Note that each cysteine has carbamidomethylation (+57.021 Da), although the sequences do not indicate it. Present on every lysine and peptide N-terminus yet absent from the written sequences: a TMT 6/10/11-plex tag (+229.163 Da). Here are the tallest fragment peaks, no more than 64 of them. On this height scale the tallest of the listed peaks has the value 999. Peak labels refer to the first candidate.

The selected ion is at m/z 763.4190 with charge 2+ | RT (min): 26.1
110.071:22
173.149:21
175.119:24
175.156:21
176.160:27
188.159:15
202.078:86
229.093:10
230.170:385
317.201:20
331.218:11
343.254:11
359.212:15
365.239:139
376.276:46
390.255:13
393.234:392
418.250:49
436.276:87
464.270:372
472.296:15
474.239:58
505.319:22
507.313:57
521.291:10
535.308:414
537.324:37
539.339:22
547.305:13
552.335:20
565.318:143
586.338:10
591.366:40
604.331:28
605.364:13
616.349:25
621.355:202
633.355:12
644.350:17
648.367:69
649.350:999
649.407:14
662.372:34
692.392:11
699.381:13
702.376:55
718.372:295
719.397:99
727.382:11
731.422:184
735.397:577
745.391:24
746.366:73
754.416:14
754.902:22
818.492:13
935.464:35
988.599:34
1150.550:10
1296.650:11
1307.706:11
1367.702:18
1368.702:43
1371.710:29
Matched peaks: y1+ +K at 376.276, y3+ +SQ at 591.366, b1+ +L at 343.254, b2+ +E at 472.296, b3+ +N at 586.338, b6+ +SFD at 935.464, b8+ +SQ at 1150.550, precursor-H2O++ at 754.416, precursor-NH3++ at 754.902, tag ion at 230.170
Peptide candidates:
  LENSFDSQK | 0.90
Calculated mass: 1524.8190 Da | Precursor error: +2.9 ppm | Explained intensity: 10% | Cleavages seen: 5 of 8 | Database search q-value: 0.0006 | From protein: histidine kinase (EU348_05780, A0A411DK31) | Protein positions: 226-234

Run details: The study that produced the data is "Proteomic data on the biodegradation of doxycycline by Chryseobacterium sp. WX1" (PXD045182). The origin of the sample is Chryseobacterium sp. P567. Digested with trypsin. Precursors were fragmented using HCD; instrument: Orbitrap Exploris 480.